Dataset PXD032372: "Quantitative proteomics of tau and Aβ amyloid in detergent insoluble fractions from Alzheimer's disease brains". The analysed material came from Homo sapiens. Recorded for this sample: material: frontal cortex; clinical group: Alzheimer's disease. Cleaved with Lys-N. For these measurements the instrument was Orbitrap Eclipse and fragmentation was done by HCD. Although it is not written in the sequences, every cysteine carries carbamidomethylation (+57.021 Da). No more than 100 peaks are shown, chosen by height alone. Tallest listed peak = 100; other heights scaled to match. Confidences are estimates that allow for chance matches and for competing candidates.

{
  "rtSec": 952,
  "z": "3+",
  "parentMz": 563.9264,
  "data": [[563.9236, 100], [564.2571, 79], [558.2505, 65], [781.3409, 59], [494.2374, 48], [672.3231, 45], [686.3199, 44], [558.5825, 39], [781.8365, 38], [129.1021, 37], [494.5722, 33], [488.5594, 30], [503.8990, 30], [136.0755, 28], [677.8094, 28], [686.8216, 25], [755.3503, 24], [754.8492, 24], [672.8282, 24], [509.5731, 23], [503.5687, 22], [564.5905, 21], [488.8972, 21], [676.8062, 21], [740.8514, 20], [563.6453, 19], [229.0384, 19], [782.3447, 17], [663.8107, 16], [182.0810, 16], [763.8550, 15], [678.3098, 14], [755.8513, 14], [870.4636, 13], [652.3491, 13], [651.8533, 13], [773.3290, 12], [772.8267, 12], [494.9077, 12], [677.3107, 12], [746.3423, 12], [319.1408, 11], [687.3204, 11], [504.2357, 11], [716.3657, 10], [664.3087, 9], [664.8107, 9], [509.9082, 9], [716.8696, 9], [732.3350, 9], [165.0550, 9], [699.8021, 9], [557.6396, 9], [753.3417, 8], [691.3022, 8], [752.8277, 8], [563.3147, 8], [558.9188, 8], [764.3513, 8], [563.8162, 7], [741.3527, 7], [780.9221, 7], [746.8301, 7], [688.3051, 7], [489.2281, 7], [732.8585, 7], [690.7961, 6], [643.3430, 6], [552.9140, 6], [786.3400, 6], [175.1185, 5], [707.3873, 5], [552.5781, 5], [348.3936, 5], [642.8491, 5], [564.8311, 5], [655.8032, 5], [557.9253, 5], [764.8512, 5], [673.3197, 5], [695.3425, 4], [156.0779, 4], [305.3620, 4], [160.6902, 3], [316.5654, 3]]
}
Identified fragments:
- 182.0810: y1
- 319.1408: y2
- 688.3051: y11++
- 752.8277: y12++
- 781.3409: y13++
- 686.3199: b12++
- 754.8492: b13++
- 772.8267: y13-NH3++
- 652.3491: b6-H2O
- 677.8094: b12-NH3++
- 746.3423: b13-NH3++
- 557.9253: precursor-H2O+++
- 558.2505: precursor-NH3+++
- 563.9236: precursor+++
- 136.0755: imm Y
- 558.5825: precursor-NH3+++ M+1
- 558.9188: precursor-NH3+++ M+2
- 564.2571: precursor+++ M+1
- 564.5905: precursor+++ M+2
- 678.3098: b12-NH3++ M+1
- 686.8216: b12++ M+1
- 687.3204: b12++ M+2
- 755.3503: b13++ M+1
- 755.8513: b13++ M+2
- 773.3290: y13-NH3++ M+1
- 781.8365: y13++ M+1
- 782.3447: y13++ M+2
Candidate sequences:
* KGEAQRCPRCGAHY (confidence 90%)
Calculated monoisotopic mass: 1688.7624 Da; Mass error: -3.0 ppm; Backbone bonds with an ion: 5 of 13; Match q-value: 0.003; Source protein: Cytochrome c oxidase subunit 5B, mitochondrial (COX5B, P10606); Position in protein: 107-120; Species: Homo sapiens; Residues the ladder does not order: A4-A12